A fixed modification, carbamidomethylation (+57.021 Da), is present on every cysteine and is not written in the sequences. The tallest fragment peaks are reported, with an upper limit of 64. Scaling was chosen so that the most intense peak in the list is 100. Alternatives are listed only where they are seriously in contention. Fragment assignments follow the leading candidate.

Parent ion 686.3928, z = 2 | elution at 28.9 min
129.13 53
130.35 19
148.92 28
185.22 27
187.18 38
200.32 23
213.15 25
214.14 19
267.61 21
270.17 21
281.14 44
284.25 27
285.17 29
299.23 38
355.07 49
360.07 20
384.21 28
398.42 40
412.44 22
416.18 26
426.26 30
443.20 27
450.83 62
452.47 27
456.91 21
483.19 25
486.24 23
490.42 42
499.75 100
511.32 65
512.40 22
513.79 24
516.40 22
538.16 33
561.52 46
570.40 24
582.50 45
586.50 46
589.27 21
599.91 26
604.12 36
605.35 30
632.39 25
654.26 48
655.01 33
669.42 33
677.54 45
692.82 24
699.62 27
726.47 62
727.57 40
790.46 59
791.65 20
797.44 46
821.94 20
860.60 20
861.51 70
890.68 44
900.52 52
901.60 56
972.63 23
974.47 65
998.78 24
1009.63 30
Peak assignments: 861.51 (y9+), 511.32 (b5+), 974.47 (y10+), 790.46 (y8+), 797.44 (b9+), 582.50 (b6+), 677.54 (precursor-H2O++), 398.42 (b4+), 299.23 (b3+), 632.39 (y6+), 200.32 (b2+), 512.40 (b5+ M+1), 791.65 (y8+ M+1)
Likeliest peptide: KAVVLAGTGPVGM[Oxidation]R
Match probability: 0.99
Theoretical neutral mass: 1370.7704 Da
Precursor mass error: +0.5 ppm
Neutral mass: 1370.771 Da

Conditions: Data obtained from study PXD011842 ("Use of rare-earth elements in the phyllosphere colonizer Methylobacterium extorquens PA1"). The sample was taken from Methylorubrum extorquens PA1. Experimental condition: strain: PA1; material: bacterial cells. Digestion enzyme: trypsin. Acquired on Orbitrap Fusion with HCD. Fragment masses are of low resolution, good to about 0.5 m/z.